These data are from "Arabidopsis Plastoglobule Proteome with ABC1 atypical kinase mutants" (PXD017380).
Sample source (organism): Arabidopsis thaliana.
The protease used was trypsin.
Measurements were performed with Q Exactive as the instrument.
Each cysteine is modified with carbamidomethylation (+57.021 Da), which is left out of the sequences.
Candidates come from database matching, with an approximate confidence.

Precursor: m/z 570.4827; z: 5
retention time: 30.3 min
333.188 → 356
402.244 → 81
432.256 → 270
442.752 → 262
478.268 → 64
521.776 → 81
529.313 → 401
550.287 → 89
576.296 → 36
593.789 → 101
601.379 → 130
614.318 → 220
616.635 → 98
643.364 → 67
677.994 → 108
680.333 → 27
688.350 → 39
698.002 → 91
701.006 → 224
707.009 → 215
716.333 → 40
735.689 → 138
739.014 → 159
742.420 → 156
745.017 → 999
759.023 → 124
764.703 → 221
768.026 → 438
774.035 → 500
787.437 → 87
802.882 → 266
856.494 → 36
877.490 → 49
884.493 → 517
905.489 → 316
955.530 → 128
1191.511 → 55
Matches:
1. RPFELVYHGQFDDSRPSSNSPVTGR | 99%
PTMs: none
Chemical formula: C124H186N38O40
Error: +2.9 ppm
Explained intensity: 59%
Bonds covered: 15 of 24
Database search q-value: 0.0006
Neutral mass: 2847.377 Da
Stretches of unproven order: R1-L5, F11-D12, S14-R15, P16-S17, T23-R25
Fragment assignments: 333.188 y(3), 432.256 y(4), 521.776 b(8)^2, 529.313 y(5), 550.287 b(9)^2, 614.318 b(10)^2, 616.635 b(15)^3, 643.364 b(5), 677.994 b(17)^3, 680.333 y(13)^2, 707.009 b(18)^3, 742.420 b(6), 745.017 b(19)^3, 774.035 b(20)^3, 802.882 b(13)^2, 877.490 a(7), 905.489 b(7)